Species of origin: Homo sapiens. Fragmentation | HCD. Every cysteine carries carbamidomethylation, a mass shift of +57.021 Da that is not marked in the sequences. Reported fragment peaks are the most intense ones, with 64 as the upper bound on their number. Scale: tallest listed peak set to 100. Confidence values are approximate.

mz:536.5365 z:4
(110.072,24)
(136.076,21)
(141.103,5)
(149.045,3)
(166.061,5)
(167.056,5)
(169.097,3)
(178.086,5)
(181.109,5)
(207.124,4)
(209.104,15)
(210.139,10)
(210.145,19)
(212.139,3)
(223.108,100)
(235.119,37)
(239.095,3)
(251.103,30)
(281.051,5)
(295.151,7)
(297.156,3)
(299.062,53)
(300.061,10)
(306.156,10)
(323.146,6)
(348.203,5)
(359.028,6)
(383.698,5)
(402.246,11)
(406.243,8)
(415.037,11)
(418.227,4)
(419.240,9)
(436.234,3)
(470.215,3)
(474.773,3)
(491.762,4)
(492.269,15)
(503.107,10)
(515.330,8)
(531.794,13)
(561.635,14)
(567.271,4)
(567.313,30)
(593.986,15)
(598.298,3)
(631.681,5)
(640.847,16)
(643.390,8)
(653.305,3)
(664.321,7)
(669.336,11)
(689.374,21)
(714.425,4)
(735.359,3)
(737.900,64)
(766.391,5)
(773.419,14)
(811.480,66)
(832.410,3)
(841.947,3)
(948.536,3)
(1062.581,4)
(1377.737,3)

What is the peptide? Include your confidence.
SYLPHAPPFAGGHPAQLGLGR
Estimated confidence: 0.99

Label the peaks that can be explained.
223.11 a2
811.48 y8
737.90 y15++
235.12 int PH
567.31 y12++
251.10 b2
110.07 imm(H)
689.37 y14++
136.08 imm(Y)
640.85 y13++
209.10 int HA
492.27 y15+++
593.99 y18+++
773.42 y16++
561.64 y17+++
531.79 y11++
402.25 y4
669.34 b6
306.16 int PHA
419.24 int LPHA
515.33 y5
643.39 y6
406.24 y8++
323.15 int AGGH
631.68 y19+++
766.39 b7
141.10 int AP-CO
348.20 int LPH
383.70 b7++
181.11 int HA-CO
567.27 int PFAGGH
714.43 y7
207.12 int PH-CO
1062.58 y11
841.95 y17++
598.30 b5
297.16 int PAQ
474.77 y9++
948.54 y9
169.10 int AP
1377.74 y14

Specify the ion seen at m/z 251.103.
It is b2 at m/z 251.103: the first 2 residues (SY), charge 1+.

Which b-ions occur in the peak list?
b2, b5, b6 and b7.

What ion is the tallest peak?
Peak m/z 223.108 -> a2: the first 2 residues (SY), charge 1+, minus CO.